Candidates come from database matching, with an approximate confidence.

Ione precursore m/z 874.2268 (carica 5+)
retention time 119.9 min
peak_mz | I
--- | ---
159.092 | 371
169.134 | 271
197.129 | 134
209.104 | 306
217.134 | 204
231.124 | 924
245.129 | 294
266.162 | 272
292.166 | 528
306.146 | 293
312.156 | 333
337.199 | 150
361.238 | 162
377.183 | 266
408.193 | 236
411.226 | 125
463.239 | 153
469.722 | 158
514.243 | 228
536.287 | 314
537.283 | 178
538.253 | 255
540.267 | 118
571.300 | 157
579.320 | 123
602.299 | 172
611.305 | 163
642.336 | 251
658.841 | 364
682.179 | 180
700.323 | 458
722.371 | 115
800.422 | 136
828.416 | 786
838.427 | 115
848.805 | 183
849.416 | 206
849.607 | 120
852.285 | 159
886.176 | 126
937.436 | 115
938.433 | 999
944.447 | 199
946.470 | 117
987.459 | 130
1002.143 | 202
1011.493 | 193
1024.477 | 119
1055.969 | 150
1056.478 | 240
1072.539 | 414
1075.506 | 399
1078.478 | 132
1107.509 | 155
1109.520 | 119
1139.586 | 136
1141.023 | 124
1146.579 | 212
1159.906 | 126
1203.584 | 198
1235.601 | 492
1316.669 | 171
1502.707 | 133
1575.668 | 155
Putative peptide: KHAAYAWPFYKPVDVEALGLHDYC(triox)DIIKHPM(ox)DMSTIK
Confidence: long shot
Observed mass: 4366.098 Da
Fragment matches:
  159.092 immonium W
  169.134 PV-CO internal
  197.129 PV internal
  209.104 HA internal
  217.134 PF-CO internal
  245.129 PF internal
  266.162 b2
  292.166 YK internal
  306.146 AAY internal
  312.156 PVD internal
  337.199 b3
  377.183 AAYA internal
  408.193 PFY internal
  411.226 PVDV internal
  463.239 b8^2+
  469.722 y8^2+
  536.287 PFYK internal
  538.253 y9^2+
  540.267 PVDVE internal
  571.300 b5
  579.320 y5
  602.299 y10^2+
  611.305 PVDVEA internal
  642.336 b6
  658.841 y11^2+
  722.371 b12-NH3^2+
  800.422 a7
  828.416 b7
  938.433 y8
  1002.143 y26^3+
  1011.493 y9-CH4SO
  1055.969 y17^2+
  1056.478 y17^2+ M+1
  1072.539 b9
  1139.586 y10-CH4SO
  1141.023 y19^2+
  1203.584 y10
  1235.601 b10
  1316.669 y11
  1502.707 y26^2+

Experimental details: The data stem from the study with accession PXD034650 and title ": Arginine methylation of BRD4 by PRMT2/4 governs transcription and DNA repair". The sample under study is from Homo sapiens. The proteins had been digested by trypsin. Instrument: Orbitrap Fusion Lumos, HCD.